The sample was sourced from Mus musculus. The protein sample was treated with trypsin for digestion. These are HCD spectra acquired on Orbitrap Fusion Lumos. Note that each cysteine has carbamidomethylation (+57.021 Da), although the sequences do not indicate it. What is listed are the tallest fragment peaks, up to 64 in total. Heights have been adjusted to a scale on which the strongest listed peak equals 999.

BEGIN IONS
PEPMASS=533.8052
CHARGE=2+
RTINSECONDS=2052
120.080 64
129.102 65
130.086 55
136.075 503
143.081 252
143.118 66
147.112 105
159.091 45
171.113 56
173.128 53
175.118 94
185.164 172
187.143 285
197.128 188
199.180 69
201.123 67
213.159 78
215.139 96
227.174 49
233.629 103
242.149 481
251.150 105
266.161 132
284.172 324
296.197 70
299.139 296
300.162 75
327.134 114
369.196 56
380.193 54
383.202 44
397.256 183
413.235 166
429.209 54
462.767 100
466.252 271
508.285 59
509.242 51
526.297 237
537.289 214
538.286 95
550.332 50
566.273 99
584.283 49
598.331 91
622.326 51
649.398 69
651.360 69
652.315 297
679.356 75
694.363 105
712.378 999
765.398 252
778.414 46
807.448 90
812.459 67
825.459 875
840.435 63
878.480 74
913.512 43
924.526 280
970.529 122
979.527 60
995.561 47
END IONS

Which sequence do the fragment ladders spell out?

The precursor, m/z 533.8052 with charge state 2+, has neutral mass 1065.596 Da.

y ladder, starting at 19.018 for water plus a proton, read from the C-terminus:
y1 147.112: +128.094 = K
y2 284.172: +137.060 = H
y3 397.256: +113.084 = L/I
y4 526.297: +129.041 = E
y5 712.378: +186.081 = W
y6 825.459: +113.081 = L/I
y7 924.526: +99.067 = V
y8 995.561: +71.035 = A
Going from the last y ion to the whole peptide (MH+): 71.04 = A

With a proton (1.007) as the starting point, the b ladder from the N-terminus reads:
b2 143.081: +142.074 = a gap consistent with A + A
b3 242.149: +99.068 = V

Assigned peptide AAVLWELHK, theoretical mass 1065.597 Da. Note that the steps do not separate L from I.

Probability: 99%
Fragment matches:
129.102 y1-H2O
130.086 y1-NH3
143.081 b2
143.118 int AV-CO
147.112 y1
159.091 imm W
171.113 int AV
185.164 int VL-CO
213.159 int VL
242.149 b3
251.150 int LH
266.161 y2-H2O
284.172 y2
380.193 int ELH
397.256 y3
413.235 y6 2+
429.209 int LWE
462.767 y7 2+
508.285 y4-H2O
526.297 y4
566.273 int WELH
694.363 y5-H2O
712.378 y5
807.448 y6-H2O
825.459 y6
924.526 y7
995.561 y8